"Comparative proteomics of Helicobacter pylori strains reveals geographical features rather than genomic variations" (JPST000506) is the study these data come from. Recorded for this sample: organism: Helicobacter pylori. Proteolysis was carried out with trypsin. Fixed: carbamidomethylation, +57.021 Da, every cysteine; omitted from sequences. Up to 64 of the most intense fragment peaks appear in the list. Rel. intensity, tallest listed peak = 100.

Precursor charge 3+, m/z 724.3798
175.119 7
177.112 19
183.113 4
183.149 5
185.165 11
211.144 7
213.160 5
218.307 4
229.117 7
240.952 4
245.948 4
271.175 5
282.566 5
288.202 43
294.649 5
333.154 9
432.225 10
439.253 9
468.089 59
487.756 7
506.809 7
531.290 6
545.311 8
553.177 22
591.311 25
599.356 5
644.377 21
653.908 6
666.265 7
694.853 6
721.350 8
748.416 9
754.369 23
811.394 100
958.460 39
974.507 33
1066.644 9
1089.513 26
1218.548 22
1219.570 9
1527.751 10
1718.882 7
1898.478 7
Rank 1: IVNAFVPLVEMFGYSTDLR
Estimated confidence: secure
Formula: C101H155N23O28S | Intensity explained: 61% | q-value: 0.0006 | Protein: Elongation factor G (fusA, P56002) | Location: 641-659 | Taxon: Helicobacter pylori | Observed mass: 2170.118 Da | Residues whose order the peaks leave open: I1-V2, N3-F5, P7-V9, S15-D17
Peak identities: 175.119 is y1, 183.149 is int PL-CO, 185.165 is a2, 211.144 is int PL, 213.160 is b2, 229.117 is int VE, 271.175 is y2-NH3, 288.202 is y2, 333.154 is int NAF, 432.225 is int VNAF, 439.253 is int PLVE, 545.311 is b5, 591.311 is y5, 644.377 is b6, 754.369 is y6, 811.394 is y7, 958.460 is y8, 1089.513 is y9, 1218.548 is y10, 1527.751 is y13